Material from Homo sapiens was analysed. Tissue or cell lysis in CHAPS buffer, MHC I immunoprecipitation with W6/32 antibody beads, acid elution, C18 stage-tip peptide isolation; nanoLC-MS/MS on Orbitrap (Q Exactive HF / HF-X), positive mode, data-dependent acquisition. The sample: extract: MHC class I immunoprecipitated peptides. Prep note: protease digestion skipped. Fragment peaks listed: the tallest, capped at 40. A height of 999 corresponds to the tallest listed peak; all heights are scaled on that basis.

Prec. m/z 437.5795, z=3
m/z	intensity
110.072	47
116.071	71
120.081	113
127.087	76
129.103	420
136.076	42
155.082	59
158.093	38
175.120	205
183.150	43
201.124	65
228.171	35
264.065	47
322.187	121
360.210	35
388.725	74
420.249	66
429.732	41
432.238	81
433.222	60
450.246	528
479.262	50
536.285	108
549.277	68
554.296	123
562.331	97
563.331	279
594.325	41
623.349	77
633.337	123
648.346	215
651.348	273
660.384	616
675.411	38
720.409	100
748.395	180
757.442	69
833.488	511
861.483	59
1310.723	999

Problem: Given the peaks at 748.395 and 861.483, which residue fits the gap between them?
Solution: They sit 113.088 apart, and that matches leucine or isoleucine (L/I) (residue mass 113.084).

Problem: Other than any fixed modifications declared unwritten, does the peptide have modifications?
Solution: Yes, the peptide has cyclisation to pyroglutamate on the N-terminus.

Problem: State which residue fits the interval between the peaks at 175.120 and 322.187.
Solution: The residue mass of phenylalanine (F) is 147.068, which matches the gap of 147.067.

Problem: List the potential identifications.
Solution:
- [Gln->pyro-Glu]-QEKKGPPIQFR	99%

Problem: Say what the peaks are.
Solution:
- 175.120: y1
- 322.187: y2
- 450.246: y3
- 563.331: y4
- 660.384: y5
- 757.442: y6
- 554.296: b5
- 651.348: b6
- 748.395: b7
- 861.483: b8
- 158.093: y1-NH3
- 432.238: y3-H2O
- 433.222: y3-NH3
- 479.262: b4-H2O
- 536.285: b5-H2O
- 633.337: b6-H2O
- 623.349: a6
- 720.409: a7
- 833.488: a8
- 1310.723: p
- 127.087: int. GP-CO
- 155.082: int. GP
- 120.081: imm(F)

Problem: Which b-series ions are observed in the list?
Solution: b5, b6, b7 and b8.

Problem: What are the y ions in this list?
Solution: y1, y2, y3, y4, y5 and y6.

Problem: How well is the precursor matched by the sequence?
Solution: Theory gives m/z 437.5787; the error is then +1.8 ppm.